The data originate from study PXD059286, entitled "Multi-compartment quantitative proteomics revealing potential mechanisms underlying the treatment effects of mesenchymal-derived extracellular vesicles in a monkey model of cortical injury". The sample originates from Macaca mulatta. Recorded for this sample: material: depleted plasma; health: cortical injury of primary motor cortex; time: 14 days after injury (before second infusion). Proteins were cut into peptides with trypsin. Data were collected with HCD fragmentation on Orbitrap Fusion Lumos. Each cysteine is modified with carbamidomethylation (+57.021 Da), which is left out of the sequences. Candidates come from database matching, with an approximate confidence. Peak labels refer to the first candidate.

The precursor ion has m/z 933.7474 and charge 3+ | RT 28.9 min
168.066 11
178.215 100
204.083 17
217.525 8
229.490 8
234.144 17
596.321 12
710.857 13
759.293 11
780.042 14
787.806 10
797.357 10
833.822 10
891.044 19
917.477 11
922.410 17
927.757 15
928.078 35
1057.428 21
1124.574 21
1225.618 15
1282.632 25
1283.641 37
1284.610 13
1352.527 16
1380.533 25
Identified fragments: 204.083 a2 | 234.144 y2 | 759.293 b12 2+ | 787.806 b13 2+ | 927.757 parent-H2O 3+ | 928.078 parent-NH3 3+ | 1057.428 b9 | 1124.574 y10 | 1225.618 y11 | 1282.632 y12 | 1283.641 y12 M+1 | 1352.527 a11 | 1380.533 b11
Proposed sequence: CADDVRPQDCYHGTGEQYRGTVSK
Chance of being right: 90%
Mods: only the fixed ones; Error: +2.4 ppm; Explained intensity: 52%; Precursor neutral mass: 2798.220 Da